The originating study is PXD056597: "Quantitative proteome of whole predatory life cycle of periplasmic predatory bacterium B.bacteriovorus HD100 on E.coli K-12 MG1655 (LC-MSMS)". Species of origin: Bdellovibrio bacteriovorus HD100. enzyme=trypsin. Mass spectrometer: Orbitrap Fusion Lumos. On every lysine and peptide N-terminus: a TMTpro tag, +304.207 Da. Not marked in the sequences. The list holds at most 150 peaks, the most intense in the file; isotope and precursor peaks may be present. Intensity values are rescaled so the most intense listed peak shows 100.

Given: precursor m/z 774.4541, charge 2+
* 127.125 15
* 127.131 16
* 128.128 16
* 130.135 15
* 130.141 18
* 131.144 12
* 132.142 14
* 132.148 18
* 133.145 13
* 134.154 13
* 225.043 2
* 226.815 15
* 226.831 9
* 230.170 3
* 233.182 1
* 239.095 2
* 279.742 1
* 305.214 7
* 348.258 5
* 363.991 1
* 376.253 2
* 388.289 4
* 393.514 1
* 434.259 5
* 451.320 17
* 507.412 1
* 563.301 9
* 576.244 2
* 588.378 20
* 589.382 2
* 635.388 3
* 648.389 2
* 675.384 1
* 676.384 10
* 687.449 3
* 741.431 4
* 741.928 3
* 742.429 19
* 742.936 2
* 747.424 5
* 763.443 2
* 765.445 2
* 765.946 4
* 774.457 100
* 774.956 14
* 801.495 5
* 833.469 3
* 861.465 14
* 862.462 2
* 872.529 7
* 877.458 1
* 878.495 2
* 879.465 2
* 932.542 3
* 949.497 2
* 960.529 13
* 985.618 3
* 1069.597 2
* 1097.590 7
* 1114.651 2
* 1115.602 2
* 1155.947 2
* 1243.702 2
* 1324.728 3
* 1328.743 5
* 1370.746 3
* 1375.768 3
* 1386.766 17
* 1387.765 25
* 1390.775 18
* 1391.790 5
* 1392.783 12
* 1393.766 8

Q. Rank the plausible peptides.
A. EEIANVHK
Confidence: 0.99

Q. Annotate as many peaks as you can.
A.
  774.457 precursor²⁺
  588.378 y_2
  132.148 reporter ion
  130.141 reporter ion
  451.320 y_1
  127.131 reporter ion
  128.128 reporter ion
  130.135 reporter ion
  127.125 reporter ion
  774.956 precursor²⁺+i
  861.465 b_5
  132.142 reporter ion
  134.154 reporter ion
  960.529 b_6
  133.145 reporter ion
  131.144 reporter ion
  676.384 b_3
  563.301 b_2
  872.529 y_5
  305.214 tag ion
  1097.590 b_7
  434.259 b_1
  747.424 b_4
  801.495 y_4
  765.946 precursor-NH3²⁺
  687.449 y_3
  932.542 a_6
  985.618 y_6
  833.469 a_5
  1114.651 y_7
  765.445 precursor-H2O²⁺
  648.389 a_3
  862.462 b_5+i
  1069.597 a_7
  589.382 y_2+i

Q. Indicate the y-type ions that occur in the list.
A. y1, y2, y3, y4, y5, y6 and y7.

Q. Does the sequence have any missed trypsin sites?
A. Zero.

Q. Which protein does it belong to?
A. Acyl-UDP-N-acetylglucosamineO-acyltransferase (lpxA, Q6MMX7), residues 211 to 218.

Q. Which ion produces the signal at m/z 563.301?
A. Assignment for m/z 563.301: b_2, i.e. the first 2 residues (EE), charge 1+.